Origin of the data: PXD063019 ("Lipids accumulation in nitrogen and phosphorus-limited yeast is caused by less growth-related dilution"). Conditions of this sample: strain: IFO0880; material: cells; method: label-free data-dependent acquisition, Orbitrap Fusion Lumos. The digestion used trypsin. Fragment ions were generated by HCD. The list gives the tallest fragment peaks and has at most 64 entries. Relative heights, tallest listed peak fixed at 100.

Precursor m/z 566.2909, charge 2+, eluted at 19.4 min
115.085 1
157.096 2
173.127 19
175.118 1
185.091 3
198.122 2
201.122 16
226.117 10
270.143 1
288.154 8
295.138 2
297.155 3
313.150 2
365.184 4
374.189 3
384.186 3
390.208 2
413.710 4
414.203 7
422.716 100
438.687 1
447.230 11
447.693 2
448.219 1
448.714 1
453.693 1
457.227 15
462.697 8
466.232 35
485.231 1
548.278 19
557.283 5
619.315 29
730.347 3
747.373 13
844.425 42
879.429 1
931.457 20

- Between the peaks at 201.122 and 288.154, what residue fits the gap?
  Gap of 87.032 observed, consistent with residue mass 87.032 for serine (S).

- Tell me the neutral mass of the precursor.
  The value is 1130.567 Da, the product of (m/z − 1.00728) and 2.

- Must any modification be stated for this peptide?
  No, none to report.

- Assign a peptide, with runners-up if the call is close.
  SLSPQATGGSAR, probability 0.99

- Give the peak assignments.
  157.096 (int(SP-CO)); 173.127 (a2); 175.118 (y1); 185.091 (int(SP)); 198.122 (int(PQ-CO)); 201.122 (b2); 226.117 (int(PQ)); 270.143 (b3-H2O); 288.154 (b3); 295.138 (int(SPQ-H2O)); 297.155 (int(PQA)); 313.150 (int(SPQ)); 365.184 (y8-H2O 2+); 374.189 (y8 2+); 384.186 (int(SPQA)); 390.208 (y4); 413.710 (y9-H2O 2+); 414.203 (y9-NH3 2+); 422.716 (y9 2+); 447.230 (y5); 457.227 (y10-H2O 2+); 466.232 (y10 2+); 548.278 (y6); 557.283 (parent-H2O 2+); 619.315 (y7); 730.347 (y8-NH3); 747.373 (y8); 844.425 (y9); 931.457 (y10)